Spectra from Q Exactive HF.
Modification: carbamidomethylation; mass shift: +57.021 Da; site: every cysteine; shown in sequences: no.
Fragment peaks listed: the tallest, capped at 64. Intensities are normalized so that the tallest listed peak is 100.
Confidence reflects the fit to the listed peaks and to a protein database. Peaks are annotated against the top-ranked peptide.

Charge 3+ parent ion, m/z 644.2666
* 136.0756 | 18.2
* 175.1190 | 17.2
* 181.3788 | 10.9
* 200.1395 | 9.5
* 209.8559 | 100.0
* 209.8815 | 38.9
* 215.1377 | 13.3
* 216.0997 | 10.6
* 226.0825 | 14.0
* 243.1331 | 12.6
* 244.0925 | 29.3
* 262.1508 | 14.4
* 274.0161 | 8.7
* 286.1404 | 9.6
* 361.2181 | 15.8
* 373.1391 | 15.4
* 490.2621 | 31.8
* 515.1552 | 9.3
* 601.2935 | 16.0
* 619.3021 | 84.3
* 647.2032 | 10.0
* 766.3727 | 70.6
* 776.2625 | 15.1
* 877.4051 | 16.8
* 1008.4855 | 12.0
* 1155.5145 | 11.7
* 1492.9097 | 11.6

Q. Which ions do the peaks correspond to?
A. y5+ = 619.3021, y6+ = 766.3727, y4+ = 490.2621, b2+ = 244.0925, y1+ = 175.1190, y7-NH3+ = 877.4051, y5-H2O+ = 601.2935, y3+ = 361.2181, b3+ = 373.1391, b6+ = 776.2625, y2+ = 262.1508, b2-H2O+ = 226.0825, y8+ = 1008.4855, a2+ = 216.0997, b5+ = 647.2032, b4-H2O+ = 515.1552

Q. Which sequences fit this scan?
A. NEECNEFNQFEEVSR (prob. 0.99)

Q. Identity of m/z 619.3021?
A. The ion y5+ accounts for m/z 619.3021: the last 5 residues (EEVSR), charge 1+.

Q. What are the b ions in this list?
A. b2, b3, b5 and b6.

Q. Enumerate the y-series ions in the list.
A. y1, y2, y3, y4, y5, y6 and y8.

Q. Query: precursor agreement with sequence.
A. m/z (calc) = 644.2672; error = -1.0 ppm.